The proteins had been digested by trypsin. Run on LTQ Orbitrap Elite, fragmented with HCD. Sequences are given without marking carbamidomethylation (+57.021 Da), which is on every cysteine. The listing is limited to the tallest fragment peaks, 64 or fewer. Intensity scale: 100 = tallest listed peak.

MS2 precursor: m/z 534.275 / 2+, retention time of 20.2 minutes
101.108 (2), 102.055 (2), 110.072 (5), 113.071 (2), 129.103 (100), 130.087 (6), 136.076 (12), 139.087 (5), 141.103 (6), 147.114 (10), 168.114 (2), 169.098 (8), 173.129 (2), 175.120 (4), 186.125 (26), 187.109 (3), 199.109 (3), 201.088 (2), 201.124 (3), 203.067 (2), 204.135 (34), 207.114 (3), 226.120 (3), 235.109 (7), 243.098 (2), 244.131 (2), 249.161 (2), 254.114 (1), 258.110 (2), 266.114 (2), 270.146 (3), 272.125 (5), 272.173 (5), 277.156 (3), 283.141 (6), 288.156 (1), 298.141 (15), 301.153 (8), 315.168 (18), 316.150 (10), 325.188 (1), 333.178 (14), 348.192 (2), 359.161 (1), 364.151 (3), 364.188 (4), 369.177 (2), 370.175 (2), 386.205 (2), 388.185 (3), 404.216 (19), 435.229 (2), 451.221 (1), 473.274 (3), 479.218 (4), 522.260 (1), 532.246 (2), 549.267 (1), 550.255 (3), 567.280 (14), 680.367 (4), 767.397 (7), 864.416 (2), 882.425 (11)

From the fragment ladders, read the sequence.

The precursor at m/z 534.275, charge 2+, has a neutral mass of 1066.535 Da.

y ions read from the C-terminal end; the starting point is water plus a proton (19.018):
y1 147.114: +128.096 = K
y2 204.135: +57.021 = G
y3 333.178: +129.043 = maybe E
y4 404.216: +71.038 = A
y5 567.280: +163.064 = Y
y6 680.367: +113.087 = L/I
y7 767.397: +87.030 = S
y8 882.425: +115.028 = D
How far from the last y ion to MH+? 185.12 = a gap that fits G + K (order open)

b ladder, read from the N-terminal end, beginning with a proton (1.007):
b2 186.125: +185.118 = a gap that fits G + K (order open)
b3 301.153: +115.028 = D
b4 388.185: +87.032 = S
b(n) 864.416: +476.231 = a gap that this step does not resolve
MH+ - H2O - last b ion: 185.12 = a gap that fits G + K (order open)

These singly charged ions give only part of the sequence: [185.118]DSLYA[129.043]GK. L stands for leucine or isoleucine, which have the same mass.

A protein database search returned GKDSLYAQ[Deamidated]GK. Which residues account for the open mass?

185.118 = GK (calculated 185.116)
129.043 = Q[Deamidated] (calculated 129.043)
Peptide mass: 1066.529 Da (calculated).

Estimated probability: 99%
Peak annotations: 101.108 Imm-K | 129.103 y1-H2O | 130.087 y1-NH3 | 136.076 Imm-Y | 147.114 y1 | 168.114 b2-H2O | 169.098 b2-NH3 | 173.129 internal-SL-CO | 186.125 b2 | 187.109 y2-NH3 | 201.088 internal-AQ[Deamidated] | 201.124 internal-SL | 203.067 internal-DS | 204.135 y2 | 207.114 internal-YA-CO | 235.109 internal-YA | 244.131 internal-KD | 249.161 internal-LY-CO | 258.110 internal-AQ[Deamidated]G | 277.156 internal-LY | 283.141 b3-H2O | 301.153 b3 | 315.168 y3-H2O | 316.150 y3-NH3 | 333.178 y3 | 348.192 internal-LYA | 364.151 internal-YAQ[Deamidated] | 364.188 internal-SLY | 370.175 b4-H2O | 386.205 y4-H2O | 388.185 b4 | 404.216 y4 | 435.229 internal-SLYA | 479.218 internal-DSLY | 550.255 y5-NH3 | 567.280 y5 | 680.367 y6 | 767.397 y7 | 864.416 b8 | 882.425 y8